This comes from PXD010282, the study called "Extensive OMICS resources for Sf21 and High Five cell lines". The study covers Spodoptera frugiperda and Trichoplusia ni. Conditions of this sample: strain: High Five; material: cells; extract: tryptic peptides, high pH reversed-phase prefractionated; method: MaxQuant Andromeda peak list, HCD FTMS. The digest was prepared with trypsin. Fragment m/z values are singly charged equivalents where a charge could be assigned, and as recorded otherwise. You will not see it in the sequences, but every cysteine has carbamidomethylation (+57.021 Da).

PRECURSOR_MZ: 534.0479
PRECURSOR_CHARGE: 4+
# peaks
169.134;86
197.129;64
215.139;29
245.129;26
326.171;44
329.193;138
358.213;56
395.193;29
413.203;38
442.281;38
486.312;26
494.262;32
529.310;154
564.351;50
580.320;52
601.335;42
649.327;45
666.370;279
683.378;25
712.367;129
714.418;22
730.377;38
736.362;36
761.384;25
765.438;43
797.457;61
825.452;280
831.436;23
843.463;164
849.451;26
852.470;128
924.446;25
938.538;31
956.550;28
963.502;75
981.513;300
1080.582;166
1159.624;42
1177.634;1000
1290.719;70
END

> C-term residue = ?
The residue is arginine (R).

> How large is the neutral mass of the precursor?
Applying (m/z − 1.00728) × 4 yields 2132.162 Da.

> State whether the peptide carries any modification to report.
No, none.

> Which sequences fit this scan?
  ELDKPFLLPVESVHSIPGR (prob. 0.99)

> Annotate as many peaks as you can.
y11	1177.63
y9	981.51
b7-18	825.45
y6	666.37
y10	1080.58
b7	843.46
y5	529.31
y3	329.19
b6-18	712.37
y8	852.47
internal-PV-28	169.13
y9-18	963.50
y12	1290.72
internal-PV	197.13
internal-PFL	358.21
y11-18^2+	580.32
internal-PVESVH	649.33
internal-PVE	326.17
y7	765.44
y11-18	1159.62
y4	442.28
internal-PVES	413.20
b6	730.38
b8-18	938.54
a2	215.14
b8	956.55
internal-KPFL	486.31
internal-PF	245.13

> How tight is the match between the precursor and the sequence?
Theoretical m/z = 534.0480, thus error = -0.2 ppm.

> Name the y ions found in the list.
y3, y4, y5, y6, y7, y8, y9, y10, y11 and y12.

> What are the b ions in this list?
b6, b7 and b8.

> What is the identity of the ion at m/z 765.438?
That's y7 at m/z 765.438, in other words the last 7 residues (VHSIPGR), charge 1+.